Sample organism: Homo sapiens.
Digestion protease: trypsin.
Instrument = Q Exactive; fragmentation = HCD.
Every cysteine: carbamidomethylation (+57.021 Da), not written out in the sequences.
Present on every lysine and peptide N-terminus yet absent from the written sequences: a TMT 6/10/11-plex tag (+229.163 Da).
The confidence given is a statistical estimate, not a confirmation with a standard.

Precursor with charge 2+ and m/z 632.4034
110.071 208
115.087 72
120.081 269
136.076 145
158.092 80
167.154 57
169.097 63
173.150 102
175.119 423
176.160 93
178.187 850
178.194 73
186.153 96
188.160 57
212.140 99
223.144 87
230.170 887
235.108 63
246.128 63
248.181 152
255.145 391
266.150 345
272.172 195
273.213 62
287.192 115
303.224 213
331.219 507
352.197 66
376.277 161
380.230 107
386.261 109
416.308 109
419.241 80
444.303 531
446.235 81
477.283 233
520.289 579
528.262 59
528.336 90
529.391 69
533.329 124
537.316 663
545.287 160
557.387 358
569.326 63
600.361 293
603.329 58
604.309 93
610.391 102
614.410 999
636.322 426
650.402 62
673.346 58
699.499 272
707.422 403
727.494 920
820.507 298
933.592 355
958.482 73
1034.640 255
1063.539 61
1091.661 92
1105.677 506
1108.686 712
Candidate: TLIGIPPAPR
Estimated probability: 99%
Modifications: only the fixed ones | Formula: C56[13C]4H103N14[15N]O14 | Calculated mass: 1262.7913 Da | Intensity explained: 56% | Protein match: Stress-70 protein, mitochondrial (HSPA9, P38646) | Taxon: Homo sapiens | Specificity: one end was not made by the enzyme | Residues whose order the peaks leave open: P6-A8
Annotated peaks:
110.071 208 ?
115.087 72 ?
120.081 269 ?
136.076 145 ?
158.092 80 y1-NH3
167.154 57 ?
169.097 63 internal PA
173.150 102 ?
175.119 423 y1
176.160 93 ?
178.187 850 ?
178.194 73 ?
186.153 96 ?
188.160 57 ?
212.140 99 ?
223.144 87 ?
230.170 887 tag ion
235.108 63 ?
246.128 63 ?
248.181 152 ?
255.145 391 y2-NH3
266.150 345 internal PPA
272.172 195 y2
273.213 62 ?
287.192 115 ?
303.224 213 a1
331.219 507 b1
352.197 66 ?
376.277 161 ?
380.230 107 ?
386.261 109 ?
416.308 109 a2
419.241 80 ?
444.303 531 b2
446.235 81 ?
477.283 233 ?
520.289 579 y5-NH3
528.262 59 ?
528.336 90 ?
529.391 69 a3
533.329 124 ?
537.316 663 y5
545.287 160 ?
557.387 358 b3
569.326 63 ?
600.361 293 ?
603.329 58 ?
604.309 93 ?
610.391 102 ?
614.410 999 b4
636.322 426 ?
650.402 62 y6
673.346 58 ?
699.499 272 a5
707.422 403 y7
727.494 920 b5
820.507 298 y8
933.592 355 y9
958.482 73 ?
1034.640 255 ?
1063.539 61 ?
1091.661 92 ?
1105.677 506 ?
1108.686 712 ?